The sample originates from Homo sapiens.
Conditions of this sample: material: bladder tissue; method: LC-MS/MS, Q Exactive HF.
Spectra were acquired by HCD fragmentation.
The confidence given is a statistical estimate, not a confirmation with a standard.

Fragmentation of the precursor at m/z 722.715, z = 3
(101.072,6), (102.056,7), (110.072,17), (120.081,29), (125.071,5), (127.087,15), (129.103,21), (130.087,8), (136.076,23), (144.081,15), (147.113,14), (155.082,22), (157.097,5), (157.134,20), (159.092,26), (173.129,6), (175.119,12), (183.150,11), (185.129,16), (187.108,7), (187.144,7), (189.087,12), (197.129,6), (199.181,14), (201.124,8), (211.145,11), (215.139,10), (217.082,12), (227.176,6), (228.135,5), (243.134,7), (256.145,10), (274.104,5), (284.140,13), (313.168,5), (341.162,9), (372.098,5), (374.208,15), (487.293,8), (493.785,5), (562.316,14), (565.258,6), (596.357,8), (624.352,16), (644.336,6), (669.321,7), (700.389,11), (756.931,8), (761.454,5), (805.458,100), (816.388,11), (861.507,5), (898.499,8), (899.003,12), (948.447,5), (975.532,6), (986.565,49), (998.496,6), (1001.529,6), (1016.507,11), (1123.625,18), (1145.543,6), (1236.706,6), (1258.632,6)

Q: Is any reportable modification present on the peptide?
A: No modifications to list.

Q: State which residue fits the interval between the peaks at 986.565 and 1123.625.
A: Taking the difference yields 137.060, in agreement with histidine (H), residue mass 137.059.

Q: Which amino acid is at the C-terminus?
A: Arginine, symbol R.

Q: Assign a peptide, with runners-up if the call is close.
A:
* SEGPWPLYIHPQSLSVLSR | 99%

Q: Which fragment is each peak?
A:
175.119  y1
761.454  y7
986.565  y9
493.785  y9²⁺
1123.625  y10
562.316  y10²⁺
1236.706  y11
700.389  y12²⁺
756.931  y13²⁺
805.458  y14²⁺
898.499  y15²⁺
975.532  y17²⁺
217.082  b2
274.104  b3
189.087  a2
127.087  internal-GP-CO
155.082  internal-GP
173.129  internal-SL-CO
183.150  internal-PL-CO
187.108  internal-SV
201.124  internal-SL
211.145  internal-PL
256.145  internal-PW-CO
284.140  internal-PW
341.162  internal-GPW
374.208  internal-PLY
487.293  internal-PLYI
624.352  internal-PLYIH
101.072  Imm-Q
102.056  Imm-E
110.072  Imm-H
136.076  Imm-Y
159.092  Imm-W
899.003  y15²⁺ iso1

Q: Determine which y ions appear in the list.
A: y1, y7, y9, y10, y11, y12, y13, y14, y15 and y17.